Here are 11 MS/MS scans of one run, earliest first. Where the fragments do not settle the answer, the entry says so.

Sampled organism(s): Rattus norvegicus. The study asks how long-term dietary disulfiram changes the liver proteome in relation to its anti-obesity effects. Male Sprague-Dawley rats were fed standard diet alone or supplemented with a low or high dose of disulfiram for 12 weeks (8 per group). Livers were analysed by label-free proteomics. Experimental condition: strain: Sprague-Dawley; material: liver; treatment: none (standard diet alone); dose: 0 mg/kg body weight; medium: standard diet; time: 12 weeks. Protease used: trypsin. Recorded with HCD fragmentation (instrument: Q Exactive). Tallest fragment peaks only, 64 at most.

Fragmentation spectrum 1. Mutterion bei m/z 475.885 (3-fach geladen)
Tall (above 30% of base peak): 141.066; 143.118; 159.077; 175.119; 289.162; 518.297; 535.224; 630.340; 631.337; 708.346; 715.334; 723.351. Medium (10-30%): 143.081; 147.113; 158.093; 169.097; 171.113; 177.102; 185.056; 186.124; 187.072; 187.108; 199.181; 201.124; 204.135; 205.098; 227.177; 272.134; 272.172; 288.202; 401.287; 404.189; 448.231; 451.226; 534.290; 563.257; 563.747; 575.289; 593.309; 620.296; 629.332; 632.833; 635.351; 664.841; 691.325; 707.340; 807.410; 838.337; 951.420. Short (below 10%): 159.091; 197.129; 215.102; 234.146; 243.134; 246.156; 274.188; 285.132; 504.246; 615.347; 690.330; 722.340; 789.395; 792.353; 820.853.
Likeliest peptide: ADIVENQVMDNR, carrying a sodium ion in place of a proton (+21.982 Da) at an undetermined site, probability 90%
Ions assigned: y1-NH3 at 158.09, a2 at 159.08, y1 at 175.12, b2 at 187.07, y2-NH3 at 272.13, y2 at 289.16, y3 at 404.19, y4 at 535.22, y9^2 at 563.75, y10^2 at 620.30, b7 at 792.35

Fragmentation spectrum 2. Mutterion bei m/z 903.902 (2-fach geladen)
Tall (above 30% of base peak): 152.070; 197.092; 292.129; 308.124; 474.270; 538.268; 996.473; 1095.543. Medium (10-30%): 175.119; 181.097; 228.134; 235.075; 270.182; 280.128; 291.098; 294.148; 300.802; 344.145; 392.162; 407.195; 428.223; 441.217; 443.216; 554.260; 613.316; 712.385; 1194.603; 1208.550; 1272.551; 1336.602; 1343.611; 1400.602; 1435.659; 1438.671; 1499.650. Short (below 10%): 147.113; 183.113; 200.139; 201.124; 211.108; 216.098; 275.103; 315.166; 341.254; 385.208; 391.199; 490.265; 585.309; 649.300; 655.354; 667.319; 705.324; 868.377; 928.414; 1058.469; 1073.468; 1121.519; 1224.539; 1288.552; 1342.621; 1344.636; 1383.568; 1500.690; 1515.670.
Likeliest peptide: none found

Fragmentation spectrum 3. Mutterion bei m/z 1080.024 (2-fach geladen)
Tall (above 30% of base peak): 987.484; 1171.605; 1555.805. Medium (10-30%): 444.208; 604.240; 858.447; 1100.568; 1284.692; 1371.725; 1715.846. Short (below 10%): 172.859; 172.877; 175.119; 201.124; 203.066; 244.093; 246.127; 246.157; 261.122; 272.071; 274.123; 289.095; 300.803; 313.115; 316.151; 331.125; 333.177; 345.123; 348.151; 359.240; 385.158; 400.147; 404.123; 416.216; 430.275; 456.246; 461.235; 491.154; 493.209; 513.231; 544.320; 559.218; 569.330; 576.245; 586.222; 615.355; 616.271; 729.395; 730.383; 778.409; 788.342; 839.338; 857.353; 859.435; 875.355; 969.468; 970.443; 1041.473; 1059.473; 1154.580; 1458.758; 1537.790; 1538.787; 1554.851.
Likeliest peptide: ISDQC(cam)PSSLAIQEN(deam)ANALAR, probability 65%; or ISDQC(cam)PSSLAIQ(deam)ENANALAR, probability 35%
The peaks do not settle the modification site.
Ions assigned, taking the likeliest candidate: y1 at 175.12, b2 at 201.12, internal-SD at 203.07, internal-DQ at 244.09, y2 at 246.16, internal-QC(cam) at 289.10, internal-SDQ-H2O at 313.12, b3 at 316.15, internal-SDQ at 331.13, internal-C(cam)PS at 345.12, y3 at 359.24, internal-DQC(cam) at 404.12, a4 at 416.22, y4 at 430.28, b4 at 444.21, internal-PSSLA at 456.25, internal-SDQC(cam) at 491.15, y5 at 544.32, internal-PSSLAI at 569.33, a5 at 576.25, b5 at 604.24, y6 at 615.36, y7 at 730.38, y15^2 at 778.41, b8-H2O at 857.35, b8 at 875.36, y9-H2O at 969.47, y9 at 987.48, b10-H2O at 1041.47, b10 at 1059.47, y10 at 1100.57, y11-NH3 at 1154.58, y11 at 1171.61, y12 at 1284.69, y13 at 1371.73, y14 at 1458.76, y15-H2O at 1537.79, y15-NH3 at 1538.79, y15 at 1555.81, y16 at 1715.85

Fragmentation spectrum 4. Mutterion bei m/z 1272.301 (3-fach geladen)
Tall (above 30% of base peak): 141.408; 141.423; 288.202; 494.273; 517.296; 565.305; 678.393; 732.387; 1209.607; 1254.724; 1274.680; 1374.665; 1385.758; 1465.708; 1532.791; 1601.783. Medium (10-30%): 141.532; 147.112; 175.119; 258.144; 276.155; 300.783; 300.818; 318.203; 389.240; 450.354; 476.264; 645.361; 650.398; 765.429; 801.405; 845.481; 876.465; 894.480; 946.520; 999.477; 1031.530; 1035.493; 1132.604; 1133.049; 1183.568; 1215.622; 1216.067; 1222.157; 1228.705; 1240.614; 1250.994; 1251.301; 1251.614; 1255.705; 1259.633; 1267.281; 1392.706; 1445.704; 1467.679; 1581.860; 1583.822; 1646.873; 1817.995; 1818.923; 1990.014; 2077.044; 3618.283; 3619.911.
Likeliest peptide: VISH(cam)AISEHVEDAGVHSGDATLM(ox)LPTQTISQGAIEK, probability 50%; or (cam)-VISHAISEHVEDAGVHSGDATLM(ox)LPTQTISQGAIEK, probability 25%
The peaks do not settle the modification site.
Ions assigned, taking the likeliest candidate: y1 at 147.11, y2-H2O at 258.14, y2 at 276.16, y3 at 389.24, b4-H2O at 476.26, b4 at 494.27, y5 at 517.30, b5 at 565.31, y6 at 645.36, a6 at 650.40, b6 at 678.39, y7 at 732.39, b7 at 765.43, b15^2 at 801.41, y8 at 845.48, b8-H2O at 876.47, b8 at 894.48, y9 at 946.52, b19^2 at 999.48, b9 at 1031.53, b22-H2O^2 at 1133.05, b11 at 1259.63, b12 at 1374.67, y13 at 1385.76, y27^2 at 1392.71, b13 at 1445.70, y14 at 1532.79, b15 at 1601.78, y17 at 1818.00, y19 at 1990.01, y20 at 2077.04

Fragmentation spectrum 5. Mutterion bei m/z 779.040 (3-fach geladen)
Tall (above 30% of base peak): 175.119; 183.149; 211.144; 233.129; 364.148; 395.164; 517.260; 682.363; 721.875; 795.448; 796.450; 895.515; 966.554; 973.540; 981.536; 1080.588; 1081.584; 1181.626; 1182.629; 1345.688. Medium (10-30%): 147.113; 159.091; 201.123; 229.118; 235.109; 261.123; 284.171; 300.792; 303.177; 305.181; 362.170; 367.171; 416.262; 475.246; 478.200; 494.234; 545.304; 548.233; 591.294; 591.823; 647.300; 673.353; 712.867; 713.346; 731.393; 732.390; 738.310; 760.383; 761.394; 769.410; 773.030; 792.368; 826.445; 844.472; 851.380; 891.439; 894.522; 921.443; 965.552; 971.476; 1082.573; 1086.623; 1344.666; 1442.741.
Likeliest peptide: AADHVEDLPGALSTLSDLHAHK plus a calcium ion in place of two protons (+37.947 Da), site not determined, probability 40%
Ions assigned: y1 at 147.11, y2 at 284.17, y5^2 at 303.18, a4 at 367.17, b4 at 395.16, y4-NH3 at 475.25, b5 at 494.23, b7 at 738.31, prec-H2O^3 at 773.03, b8 at 851.38, y17^2 at 921.44

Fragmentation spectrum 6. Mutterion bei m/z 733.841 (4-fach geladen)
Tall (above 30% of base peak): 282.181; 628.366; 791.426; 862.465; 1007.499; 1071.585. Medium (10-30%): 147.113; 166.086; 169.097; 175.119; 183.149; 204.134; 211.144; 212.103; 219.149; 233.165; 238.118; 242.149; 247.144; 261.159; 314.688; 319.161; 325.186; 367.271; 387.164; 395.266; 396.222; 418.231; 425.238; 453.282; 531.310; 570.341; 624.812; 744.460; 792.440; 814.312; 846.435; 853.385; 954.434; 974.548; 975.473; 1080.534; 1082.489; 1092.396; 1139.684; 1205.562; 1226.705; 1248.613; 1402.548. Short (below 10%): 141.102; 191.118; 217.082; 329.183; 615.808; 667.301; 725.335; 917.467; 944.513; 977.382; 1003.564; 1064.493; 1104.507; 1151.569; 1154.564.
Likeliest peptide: GTH(cam)M(ox)ENAYDFYKPNLASEYPLVDGK, probability 45%; or (cam)-GTHM(ox)ENAYDFYKPNLASEYPLVDGK, probability 20%
The peaks do not settle the modification site.
Ions assigned, taking the likeliest candidate: y1 at 147.11, y2 at 204.13, y6^2 at 314.69, y3 at 319.16, internal-PNL at 325.19, y7^2 at 396.22, y4 at 418.23, internal-PLVD at 425.24, internal-KPNL at 453.28, y5 at 531.31, y6 at 628.37, y7 at 791.43, b7 at 814.31, b16-H2O^2 at 954.43, b8 at 977.38, y9 at 1007.50, b9 at 1092.40, b11 at 1402.55

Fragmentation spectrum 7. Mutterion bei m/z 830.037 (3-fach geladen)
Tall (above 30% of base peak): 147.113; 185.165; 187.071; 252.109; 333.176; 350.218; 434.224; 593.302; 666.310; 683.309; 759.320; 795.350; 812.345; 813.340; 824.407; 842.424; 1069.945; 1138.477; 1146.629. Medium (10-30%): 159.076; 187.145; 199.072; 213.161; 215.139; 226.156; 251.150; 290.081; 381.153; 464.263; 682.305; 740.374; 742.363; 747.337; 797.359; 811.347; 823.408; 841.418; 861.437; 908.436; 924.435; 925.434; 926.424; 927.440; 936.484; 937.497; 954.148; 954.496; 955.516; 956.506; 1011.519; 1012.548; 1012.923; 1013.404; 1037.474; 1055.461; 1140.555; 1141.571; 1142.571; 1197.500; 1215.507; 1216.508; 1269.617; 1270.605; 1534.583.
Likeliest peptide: VIHNEFTLGEEC(cam)ELETMTGEK + a sodium ion in place of a proton (+21.982 Da) (site open), probability 90%
Ions assigned: y1 at 147.11, internal-TG at 159.08, a2 at 185.17, internal-GE at 187.07, internal-TL-CO at 187.15, b2 at 213.16, internal-TL at 215.14, internal-IH at 251.15, internal-HN at 252.11, internal-EC(cam) at 290.08, y3 at 333.18, b3 at 350.22, internal-HNE at 381.15, y4 at 434.22, b4 at 464.26, b5 at 593.30, y6 at 666.31, b6 at 740.37, y19^3 at 759.32, y7 at 795.35, b7-H2O at 823.41, b7 at 841.42, y8 at 908.44, b8-H2O at 936.48, b8 at 954.50, b9 at 1011.52, y17^2 at 1012.92, y18^2 at 1069.95, y19^2 at 1138.48, b10 at 1140.56, b11 at 1269.62, y13 at 1534.58

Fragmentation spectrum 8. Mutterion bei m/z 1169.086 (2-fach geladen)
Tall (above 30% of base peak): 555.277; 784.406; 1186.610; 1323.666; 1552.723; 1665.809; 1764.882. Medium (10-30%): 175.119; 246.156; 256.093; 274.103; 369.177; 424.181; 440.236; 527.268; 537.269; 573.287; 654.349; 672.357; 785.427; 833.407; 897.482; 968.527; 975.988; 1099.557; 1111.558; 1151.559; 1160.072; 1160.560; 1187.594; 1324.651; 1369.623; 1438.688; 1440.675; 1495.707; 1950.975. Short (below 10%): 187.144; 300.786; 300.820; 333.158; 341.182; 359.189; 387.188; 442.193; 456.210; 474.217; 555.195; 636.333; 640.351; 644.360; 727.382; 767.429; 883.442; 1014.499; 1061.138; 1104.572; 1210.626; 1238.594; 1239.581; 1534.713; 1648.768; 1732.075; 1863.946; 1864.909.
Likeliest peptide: N(deam)GTISVVLGGDHSMAIGSISGHAR, probability 99%
Ions assigned: y1 at 175.12, y2 at 246.16, b3-H2O at 256.09, b3 at 274.10, a4 at 359.19, b4-H2O at 369.18, b4 at 387.19, y4 at 440.24, b5-H2O at 456.21, b5 at 474.22, y5 at 527.27, b6-H2O at 555.28, b6 at 573.29, y6 at 640.35, a7 at 644.36, b7-H2O at 654.35, b7 at 672.36, y7 at 727.38, b8-H2O at 767.43, y8 at 784.41, b8 at 785.43, y17^2 at 833.41, y9 at 897.48, y10 at 968.53, y20^2 at 975.99, b11 at 1014.50, y11 at 1099.56, y23^2 at 1111.56, b12 at 1151.56, prec-H2O^2 at 1160.07, prec-NH3^2 at 1160.56, y12 at 1186.61, b13 at 1238.59, y13 at 1323.67, b14 at 1369.62, y14 at 1438.69, b15 at 1440.68, y15 at 1495.71, y16-H2O at 1534.71, y16 at 1552.72, y17-NH3 at 1648.77, y17 at 1665.81, y18 at 1764.88, y19 at 1863.95, y20 at 1950.98

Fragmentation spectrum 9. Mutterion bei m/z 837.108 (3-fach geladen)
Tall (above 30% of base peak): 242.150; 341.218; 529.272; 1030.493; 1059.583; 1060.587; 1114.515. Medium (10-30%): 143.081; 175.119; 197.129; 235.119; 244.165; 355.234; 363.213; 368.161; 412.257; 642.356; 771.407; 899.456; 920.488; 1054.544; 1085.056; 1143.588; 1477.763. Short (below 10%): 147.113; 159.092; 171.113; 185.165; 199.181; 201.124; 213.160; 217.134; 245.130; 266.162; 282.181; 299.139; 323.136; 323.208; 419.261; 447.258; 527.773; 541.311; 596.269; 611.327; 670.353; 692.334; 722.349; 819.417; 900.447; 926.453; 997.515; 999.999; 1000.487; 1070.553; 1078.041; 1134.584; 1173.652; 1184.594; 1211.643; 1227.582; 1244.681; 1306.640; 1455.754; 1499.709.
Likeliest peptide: AAVLWEPHKPFTIEDIEVAPPK and a sodium ion in place of a proton (+21.982 Da), position not fixed by the fragments, probability 90%
Ions assigned: b2 at 143.08, y1 at 147.11, W immonium at 159.09, y3^2 at 171.11, b3 at 242.15, y2 at 244.17, y3-H2O at 323.21, y3 at 341.22, b4 at 355.23, internal-PHK at 363.21, y4 at 412.26, b9^2 at 527.77, b5 at 541.31, b6 at 692.33, b8 at 926.45, y9 at 997.52, b17^2 at 1000.00, b9 at 1054.54, y18^2 at 1078.04, b19^2 at 1085.06, y19^2 at 1134.58, y11 at 1211.64, y13 at 1455.75

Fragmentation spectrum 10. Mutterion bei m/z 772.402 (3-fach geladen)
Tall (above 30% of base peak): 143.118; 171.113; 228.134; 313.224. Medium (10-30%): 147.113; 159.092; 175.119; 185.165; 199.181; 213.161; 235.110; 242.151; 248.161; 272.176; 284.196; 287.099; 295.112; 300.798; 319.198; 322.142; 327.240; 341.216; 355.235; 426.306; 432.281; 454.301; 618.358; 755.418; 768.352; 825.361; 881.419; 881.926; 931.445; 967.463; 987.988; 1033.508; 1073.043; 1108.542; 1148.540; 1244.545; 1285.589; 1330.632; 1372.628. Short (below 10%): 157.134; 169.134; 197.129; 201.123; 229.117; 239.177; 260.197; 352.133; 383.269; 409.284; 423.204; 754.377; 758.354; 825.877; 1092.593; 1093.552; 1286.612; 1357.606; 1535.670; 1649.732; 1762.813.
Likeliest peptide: VAGLLVLNYSHDYN(deam)HWLATK, probability 98%
Ions assigned: a2 at 143.12, y1 at 147.11, W immonium at 159.09, b2 at 171.11, internal-LV-CO at 185.17, internal-LV at 213.16, b3 at 228.13, internal-AGL at 242.15, y2 at 248.16, internal-GLL at 284.20, a4 at 313.22, y3 at 319.20, b4 at 341.22, internal-AGLL at 355.24, a5 at 426.31, y4 at 432.28, b5 at 454.30, y5 at 618.36, y6 at 755.42, y12^2 at 768.35, y13^2 at 825.36, y15^2 at 931.45, y16^2 at 987.99, y8 at 1033.51, y18^2 at 1073.04, y9 at 1148.54, y10 at 1285.59, y11 at 1372.63, y12 at 1535.67, y13 at 1649.73, y14 at 1762.81

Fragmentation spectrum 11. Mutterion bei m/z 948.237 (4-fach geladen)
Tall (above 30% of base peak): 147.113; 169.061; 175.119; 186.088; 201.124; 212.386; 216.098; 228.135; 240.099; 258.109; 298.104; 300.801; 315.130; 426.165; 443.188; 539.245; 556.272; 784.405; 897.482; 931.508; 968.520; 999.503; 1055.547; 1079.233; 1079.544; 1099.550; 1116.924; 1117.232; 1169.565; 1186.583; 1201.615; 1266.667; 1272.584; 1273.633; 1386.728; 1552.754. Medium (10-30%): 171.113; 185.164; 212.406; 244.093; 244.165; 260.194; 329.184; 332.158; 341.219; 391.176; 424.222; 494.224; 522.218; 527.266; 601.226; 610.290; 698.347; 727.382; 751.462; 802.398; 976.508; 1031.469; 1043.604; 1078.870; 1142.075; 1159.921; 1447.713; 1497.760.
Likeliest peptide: ANEQLAAVVAETQKN(deam)GTISVVLGGDHSMAIGSISGHAR, probability 80%; or ANEQLAAVVAETQKNGTISVVLGGDHSMAIGSISGHAR isolated at M+1, probability 5%
A deamidated peptide is hard to tell from a heavier isotope of the unmodified one.
Ions assigned, taking the likeliest candidate: b2-NH3 at 169.06, internal-AV at 171.11, y1 at 175.12, b2 at 186.09, internal-IS at 201.12, internal-NE-CO at 216.10, internal-LGG at 228.14, internal-EQ-H2O at 240.10, internal-NE at 244.09, internal-EQ at 258.11, b3-NH3 at 298.10, b3 at 315.13, internal-AAVV at 341.22, b4-NH3 at 426.17, b4 at 443.19, y5 at 527.27, b5-NH3 at 539.25, b5 at 556.27, b6-NH3 at 610.29, b7 at 698.35, y7 at 727.38, y8 at 784.41, y9 at 897.48, y10 at 968.52, y33^3 at 1078.87, b11-NH3 at 1079.54, y11 at 1099.55, y12-NH3 at 1169.57, y12 at 1186.58, y29^2 at 1447.71, y16 at 1552.75